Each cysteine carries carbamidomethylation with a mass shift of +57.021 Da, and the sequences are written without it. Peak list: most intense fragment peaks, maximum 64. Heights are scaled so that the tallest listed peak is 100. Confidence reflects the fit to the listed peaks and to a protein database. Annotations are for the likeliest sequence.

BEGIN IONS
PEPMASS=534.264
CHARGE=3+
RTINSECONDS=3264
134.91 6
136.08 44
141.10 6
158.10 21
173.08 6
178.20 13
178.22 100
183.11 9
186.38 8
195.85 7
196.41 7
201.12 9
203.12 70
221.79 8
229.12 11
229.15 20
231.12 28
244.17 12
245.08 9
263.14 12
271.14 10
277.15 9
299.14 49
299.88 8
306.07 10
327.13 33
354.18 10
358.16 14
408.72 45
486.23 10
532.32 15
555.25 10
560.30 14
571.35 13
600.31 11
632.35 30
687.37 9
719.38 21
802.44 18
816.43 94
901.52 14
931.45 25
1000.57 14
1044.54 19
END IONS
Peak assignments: 632.35: y4; 719.38: y5 +S; 816.43: y6 +P; 408.72: y6++; 931.45: y7 +D; 1044.54: y8 +L; 231.12: b2 +MV; 203.12: a2; 201.12: internal LD-CO; 229.12: internal LD; 263.14: internal VY; 277.15: internal YL; 299.14: internal YY-CO; 327.13: internal YY; 555.25: internal YYLD; 136.08: Y immonium
Candidate sequences: {"MVYYLDPSSQK[GG]R": "near certain"}
PTMs: a diglycine remnant of ubiquitin on K11
Cleavages seen: 6 of 11
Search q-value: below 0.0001
Protein: N-alpha-acetyltransferase 15, NatA auxiliary subunit (NAA15, Q9BXJ9)
Protein positions: 771-782
Taxon: Homo sapiens

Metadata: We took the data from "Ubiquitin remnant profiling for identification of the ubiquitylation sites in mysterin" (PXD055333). Organism(s): Homo sapiens. Experimental condition: strain: HEK293T; material: cells; genotype: mysterin RING finger mutant (H4014N) overexpression; extract: K-ε-GG ubiquitin remnant peptide enrichment. Protease for the digest: trypsin. Fragmentation by HCD; spectra measured on Orbitrap Fusion Lumos.